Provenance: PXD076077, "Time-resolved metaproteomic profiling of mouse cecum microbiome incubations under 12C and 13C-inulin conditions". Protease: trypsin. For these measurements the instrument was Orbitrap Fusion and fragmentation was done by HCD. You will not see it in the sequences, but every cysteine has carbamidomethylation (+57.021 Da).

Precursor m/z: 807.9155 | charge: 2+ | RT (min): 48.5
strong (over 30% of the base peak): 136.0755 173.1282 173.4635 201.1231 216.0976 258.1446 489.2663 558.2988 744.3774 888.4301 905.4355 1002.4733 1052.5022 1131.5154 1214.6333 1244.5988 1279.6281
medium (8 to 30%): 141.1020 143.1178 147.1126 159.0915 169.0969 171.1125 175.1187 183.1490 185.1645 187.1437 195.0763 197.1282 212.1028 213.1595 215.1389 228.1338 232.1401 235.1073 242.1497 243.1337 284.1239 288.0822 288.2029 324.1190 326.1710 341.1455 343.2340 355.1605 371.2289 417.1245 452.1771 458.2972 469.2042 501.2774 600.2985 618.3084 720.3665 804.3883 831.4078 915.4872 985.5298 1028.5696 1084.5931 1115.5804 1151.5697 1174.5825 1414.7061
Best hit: TVGILENGSWGPTAGR
Certainty: 99%
Mods: none; Precursor mass error: +0.2 ppm; Intensity explained: 40%; Bonds covered: 12 of 15; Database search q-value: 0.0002
Interpreted peaks:
1244.5988: y12
173.1282: a2
258.1446: b3
1131.5154: y11
1002.4733: y10
201.1231: b2
888.4301: y9
558.2988: y6
744.3774: y7
1414.7061: y14
343.2340: a4
371.2289: b4
175.1187: y1
501.2774: y5
831.4078: y8
232.1401: y2
159.0915: imm. W